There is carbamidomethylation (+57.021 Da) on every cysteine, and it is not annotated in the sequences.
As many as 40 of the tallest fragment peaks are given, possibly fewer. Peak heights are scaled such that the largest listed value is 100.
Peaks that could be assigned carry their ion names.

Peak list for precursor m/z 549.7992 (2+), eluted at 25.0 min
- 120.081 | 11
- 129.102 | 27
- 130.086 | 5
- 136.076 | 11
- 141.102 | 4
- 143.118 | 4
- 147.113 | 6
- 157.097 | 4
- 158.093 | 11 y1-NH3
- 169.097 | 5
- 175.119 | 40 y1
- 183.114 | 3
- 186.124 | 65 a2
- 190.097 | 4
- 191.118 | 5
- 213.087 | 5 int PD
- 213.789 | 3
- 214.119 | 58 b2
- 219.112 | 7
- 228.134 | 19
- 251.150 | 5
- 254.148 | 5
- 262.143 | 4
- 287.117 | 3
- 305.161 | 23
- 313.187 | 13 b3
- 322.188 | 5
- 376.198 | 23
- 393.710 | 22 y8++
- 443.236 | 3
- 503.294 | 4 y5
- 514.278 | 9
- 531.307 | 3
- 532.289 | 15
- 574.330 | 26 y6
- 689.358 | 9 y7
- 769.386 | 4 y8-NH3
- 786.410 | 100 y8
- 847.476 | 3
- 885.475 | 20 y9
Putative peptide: NVVPDASGLAR, confident, 99%
Modified residues: none; Formula: C46H79N15O16; Calculated mass: 1097.5829 Da; Precursor error: +0.8 ppm; Bonds covered: 6 of 10; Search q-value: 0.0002

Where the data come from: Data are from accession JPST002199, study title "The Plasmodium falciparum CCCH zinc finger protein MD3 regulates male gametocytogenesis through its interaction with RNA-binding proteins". The sample: organism: Plasmodium falciparum. The protein sample was treated with trypsin for digestion. Fragmentation method: HCD.